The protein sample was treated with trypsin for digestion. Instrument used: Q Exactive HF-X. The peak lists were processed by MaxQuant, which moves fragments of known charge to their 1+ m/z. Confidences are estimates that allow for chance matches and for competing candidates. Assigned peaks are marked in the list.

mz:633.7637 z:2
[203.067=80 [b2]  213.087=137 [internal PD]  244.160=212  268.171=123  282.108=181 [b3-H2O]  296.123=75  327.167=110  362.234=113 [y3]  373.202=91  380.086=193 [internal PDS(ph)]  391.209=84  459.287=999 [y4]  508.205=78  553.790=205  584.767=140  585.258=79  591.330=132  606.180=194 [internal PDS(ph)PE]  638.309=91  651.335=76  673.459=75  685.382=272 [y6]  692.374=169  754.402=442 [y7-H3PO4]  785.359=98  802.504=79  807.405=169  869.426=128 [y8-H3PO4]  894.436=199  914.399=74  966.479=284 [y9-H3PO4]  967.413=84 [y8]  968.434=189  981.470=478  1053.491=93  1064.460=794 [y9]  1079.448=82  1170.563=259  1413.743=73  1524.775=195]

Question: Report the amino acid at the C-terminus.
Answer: K, that is, lysine.

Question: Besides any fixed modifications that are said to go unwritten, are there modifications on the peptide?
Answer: Yes, the following: phosphorylation on S5 and a SILAC label on K11.

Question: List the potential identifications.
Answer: DSPDS(ph)PEPPNK(+4)
Confidence in the match: confident, 99%

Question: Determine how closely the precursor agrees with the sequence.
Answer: We calculate m/z 633.7630, so the error is +1.1 ppm.

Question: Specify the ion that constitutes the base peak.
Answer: What appears at m/z 459.287 is y4, namely the last 4 residues (PPNK), charge 1+.

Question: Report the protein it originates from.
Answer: Integrator complex subunit 13 (INTS13, Q9NVM9), residues 622 to 632.

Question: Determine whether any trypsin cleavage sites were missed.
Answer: The peptide contains none.